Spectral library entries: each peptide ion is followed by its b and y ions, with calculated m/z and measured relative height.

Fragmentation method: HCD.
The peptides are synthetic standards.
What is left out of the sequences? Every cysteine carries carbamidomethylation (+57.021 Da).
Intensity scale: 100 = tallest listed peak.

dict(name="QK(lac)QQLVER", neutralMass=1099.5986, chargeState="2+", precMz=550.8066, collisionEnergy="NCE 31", mz_array=np.array([175.119, 304.162, 329.182, 386.719, 403.230, 457.241, 486.777, 516.314, 585.299, 644.373, 772.431, 926.494, 972.547]), intensity_array=np.array([89, 62, 32, 7, 50, 13, 9, 46, 2, 81, 100, 6, 20]), ion=["y1", "y2", "b2", "y6++", "y3", "b3", "y7++", "y4", "b4", "y5", "y6", "b7", "y7"])

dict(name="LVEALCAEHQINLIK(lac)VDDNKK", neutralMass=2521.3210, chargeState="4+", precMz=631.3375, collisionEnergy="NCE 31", mz_array=np.array([147.113, 213.160, 275.208, 342.202, 359.690, 389.251, 413.239, 459.748, 504.278, 516.290, 546.305, 572.832, 589.320, 612.999, 619.305, 629.854, 632.821, 666.342, 686.396, 689.843, 718.373, 750.425, 757.391, 802.927, 818.954, 883.476, 902.985, 918.489, 918.994, 999.010, 1031.573, 1144.657, 1258.700, 1371.784, 1499.843, 1604.846]), intensity_array=np.array([18, 86, 8, 22, 10, 22, 12, 23, 15, 18, 2, 7, 16, 1, 45, 1, 7, 2, 1, 2, 72, 4, 7, 1, 10, 8, 3, 100, 10, 4, 26, 7, 10, 4, 2, 1]), ion=["y1", "b2", "y2", "b3", "y6++", "y3", "b4", "y7++", "y4", "y8++", "y13+++", "y9++", "y14+++", "y15+++", "y5", "y10++", "b11++", "y16+++", "y11++", "b12++", "y6", "y12++", "b7", "b14++", "y13++", "y14++", "b15++", "y7", "y15++", "y16++", "y8", "y9", "y10", "y11", "y12", "b14"])

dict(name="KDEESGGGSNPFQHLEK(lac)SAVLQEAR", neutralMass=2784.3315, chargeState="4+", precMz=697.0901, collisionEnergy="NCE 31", mz_array=np.array([175.119, 244.129, 246.156, 252.132, 308.674, 323.638, 352.148, 358.208, 373.172, 375.199, 424.175, 437.243, 481.197, 502.214, 503.257, 529.723, 589.246, 616.341, 638.294, 646.268, 667.286, 667.305, 703.289, 715.410, 726.894, 735.816, 760.311, 786.447, 790.923, 792.358, 805.063, 847.343, 856.879, 864.457, 873.479, 912.984, 956.937, 961.386, 970.005, 1000.453, 1013.521, 1035.972, 1042.032, 1058.438, 1073.595, 1085.506, 1202.638, 1315.722, 1333.566, 1452.781, 1470.624, 1580.839]), intensity_array=np.array([23, 5, 35, 1, 17, 1, 4, 5, 9, 25, 1, 1, 9, 8, 82, 1, 2, 100, 4, 2, 7, 7, 5, 61, 8, 6, 8, 13, 2, 10, 4, 8, 25, 3, 16, 27, 6, 21, 3, 8, 2, 13, 1, 1, 2, 18, 6, 1, 2, 1, 3, 1]), ion=["y1", "b2", "y2", "y4++", "y5++", "b6++", "b7++", "y6++", "b3", "y3", "b9++", "y8++", "b10++", "b4", "y4", "b11++", "b5", "y5", "b17+++", "b6", "b13++", "b18+++", "b7", "y6", "y12++", "b14++", "b8", "y7", "y13++", "b15++", "y22+++", "b9", "b16++", "y14++", "y8", "y15++", "b17++", "b10", "y16++", "b18++", "y17++", "b19++", "y18++", "b11", "y9", "b20++", "y10", "y11", "b13", "y12", "b14", "y13"])

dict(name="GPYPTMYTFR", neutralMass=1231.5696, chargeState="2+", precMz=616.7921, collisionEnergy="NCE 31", mz_array=np.array([155.081, 175.119, 318.145, 322.187, 359.173, 409.697, 415.198, 423.235, 458.223, 586.298, 717.339, 810.349, 915.439, 1078.503]), intensity_array=np.array([100, 56, 9, 2, 5, 1, 2, 3, 21, 15, 12, 1, 81, 11]), ion=["b2", "y1", "b3", "y2", "y5++", "y6++", "b4", "y3", "y7++", "y4", "y5", "b7", "y7", "y8"])

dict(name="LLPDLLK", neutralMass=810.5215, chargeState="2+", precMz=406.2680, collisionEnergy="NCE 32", mz_array=np.array([147.113, 227.175, 260.197, 293.184, 324.228, 349.726, 373.281, 439.255, 488.308, 552.339, 585.361, 698.445]), intensity_array=np.array([11, 23, 10, 16, 1, 1, 9, 8, 4, 1, 100, 7]), ion=["y1", "b2", "y2", "y5++", "b3", "y6++", "y3", "b4", "y4", "b5", "y5", "y6"])

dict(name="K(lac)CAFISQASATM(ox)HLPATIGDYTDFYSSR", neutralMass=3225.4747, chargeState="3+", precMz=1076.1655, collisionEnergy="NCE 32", mz_array=np.array([175.119, 262.151, 349.183, 512.246, 568.774, 577.243, 579.260, 659.315, 692.344, 748.339, 774.342, 779.376, 796.865, 853.407, 875.389, 907.434, 921.936, 952.456, 978.471, 1038.453, 1045.978, 1081.497, 1095.022, 1125.013, 1153.480, 1160.531, 1176.554, 1210.501, 1268.076, 1323.585, 1324.619, 1398.153, 1424.633, 1433.671, 1592.723, 1705.807, 1842.866]), intensity_array=np.array([25, 6, 7, 9, 12, 3, 5, 26, 3, 7, 5, 2, 12, 13, 21, 2, 3, 3, 2, 17, 5, 5, 1, 20, 5, 13, 4, 36, 32, 8, 49, 15, 15, 27, 100, 8, 1]), ion=["y1", "y2", "y3", "y4", "b10++", "y9++", "b4", "y5", "b5", "y13++", "y6", "b6", "y14++", "y15++", "y7", "b7", "y16++", "b17++", "b8", "y8", "y18++", "y19++", "b20++", "y20++", "y9", "y21++", "b21++", "y10", "y23++", "y11", "y24++", "y25++", "y12", "y26++", "y14", "y15", "y16"])

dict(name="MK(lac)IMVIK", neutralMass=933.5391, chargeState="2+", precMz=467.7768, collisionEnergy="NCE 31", mz_array=np.array([147.113, 260.197, 302.199, 332.164, 338.182, 359.265, 402.257, 445.248, 490.306, 576.288, 603.390, 675.357, 788.441, 803.506]), intensity_array=np.array([75, 54, 1, 73, 1, 24, 8, 51, 30, 19, 100, 15, 1, 59]), ion=["y1", "y2", "y5++", "b2", "b5++", "y3", "y6++", "b3", "y4", "b4", "y5", "b5", "b6", "y6"])

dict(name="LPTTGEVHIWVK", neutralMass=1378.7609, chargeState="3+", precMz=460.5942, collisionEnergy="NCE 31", mz_array=np.array([147.113, 211.144, 246.181, 341.705, 391.240, 418.219, 432.261, 455.761, 484.272, 534.795, 545.345, 585.319, 599.304, 633.846, 682.404, 781.472, 835.431, 967.536, 1068.584, 1169.631]), intensity_array=np.array([100, 52, 33, 28, 19, 13, 28, 4, 26, 45, 19, 40, 12, 75, 33, 13, 19, 32, 2, 15]), ion=["y1", "b2", "y2", "y5++", "y6++", "b8++", "y3", "y7++", "y8++", "y9++", "y4", "y10++", "b6", "y11++", "y5", "y6", "b8", "y8", "y9", "y10"])

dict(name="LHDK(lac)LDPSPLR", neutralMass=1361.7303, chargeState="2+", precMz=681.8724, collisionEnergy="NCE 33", mz_array=np.array([175.119, 251.150, 288.203, 366.177, 385.256, 472.288, 566.293, 569.341, 625.330, 679.377, 684.367, 794.404, 797.452, 891.457, 978.489, 997.568, 1112.595]), intensity_array=np.array([30, 36, 5, 12, 3, 2, 11, 100, 23, 7, 5, 12, 4, 2, 4, 9, 34]), ion=["y1", "b2", "y2", "b3", "y3", "y4", "b4", "y5", "y10++", "b5", "y6", "b6", "y7", "b7", "b8", "y8", "y9"])

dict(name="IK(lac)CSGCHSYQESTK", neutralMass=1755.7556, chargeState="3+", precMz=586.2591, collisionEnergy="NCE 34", mz_array=np.array([147.113, 248.160, 314.207, 335.193, 464.235, 490.228, 592.294, 755.357, 842.389, 979.448]), intensity_array=np.array([76, 53, 93, 69, 33, 19, 28, 33, 100, 53]), ion=["y1", "y2", "b2", "y3", "y4", "y8++", "y5", "y6", "y7", "y8"])